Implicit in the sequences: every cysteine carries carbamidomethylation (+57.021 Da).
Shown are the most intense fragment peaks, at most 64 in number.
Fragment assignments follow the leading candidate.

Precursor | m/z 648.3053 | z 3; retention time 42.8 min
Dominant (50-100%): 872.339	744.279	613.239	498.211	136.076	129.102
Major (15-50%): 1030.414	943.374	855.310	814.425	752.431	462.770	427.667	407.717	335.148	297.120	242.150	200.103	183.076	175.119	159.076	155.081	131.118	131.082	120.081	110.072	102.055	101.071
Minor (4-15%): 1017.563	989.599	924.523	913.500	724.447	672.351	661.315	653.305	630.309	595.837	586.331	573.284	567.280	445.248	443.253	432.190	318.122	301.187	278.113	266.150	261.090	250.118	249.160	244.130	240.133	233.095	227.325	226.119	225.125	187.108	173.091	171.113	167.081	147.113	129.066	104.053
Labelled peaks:
m/z 101.071: immonium Q
m/z 102.055: immonium E
m/z 104.053: immonium M
m/z 131.082: internal-SA-CO
m/z 136.076: immonium Y
m/z 159.076: internal-SA
m/z 175.119: y1+
m/z 187.108: internal-VS
m/z 200.103: internal-AQ
m/z 225.125: b2-NH3+
m/z 242.150: b2+
m/z 318.122: y2-NH3+
m/z 335.148: y2+
m/z 407.717: b7++
m/z 427.667: y6-H2O++
m/z 498.211: y3+
m/z 613.239: y4+
m/z 744.279: y5+
m/z 814.425: b7+
m/z 855.310: y6-NH3+
m/z 872.339: y6+
m/z 913.500: b8+
m/z 943.374: y7+
m/z 1030.414: y8+
Match: IQKLESDVSAQMDYCR [99%]
PTMs: only the fixed ones
Molecular formula: C80H131N23O29S2
Calculated mass: 1941.8924 Da
Matched intensity: 58%
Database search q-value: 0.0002
Source protein: Fibrinogen beta chain (FGB, A0ABI7Z0Z5)
Taxon: Felis catus
Precursor neutral mass: 1941.894 Da
Order not fixed by the main ion series: I1-Q2, K3-D7

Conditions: The analysed material came from Felis catus. AA amyloid fibrils were extracted post-mortem from the kidney of a domestic short hair cat that died of renal failure in a shelter with high AA amyloidosis prevalence. The fibril extract was analysed by cryo-EM for structure and by LC-MS/MS to identify the fibril protein (serum amyloid A). There is a single proteomics run and no comparison groups. Kidney amyloid fibrils extracted by collagenase digestion, Tris-EDTA homogenisation and water extraction; urea/DTT solubilised, alkylated, trypsin digested, C18 cleanup; nanoLC C18 70 min gradient, Q Exactive positive mode, top-10 HCD DDA. The sample: strain: domestic short hair; material: kidney; health: AA amyloidosis with renal failure; setting: animal shelter. The sample was digested using trypsin. How were the spectra acquired? On Q Exactive, using HCD.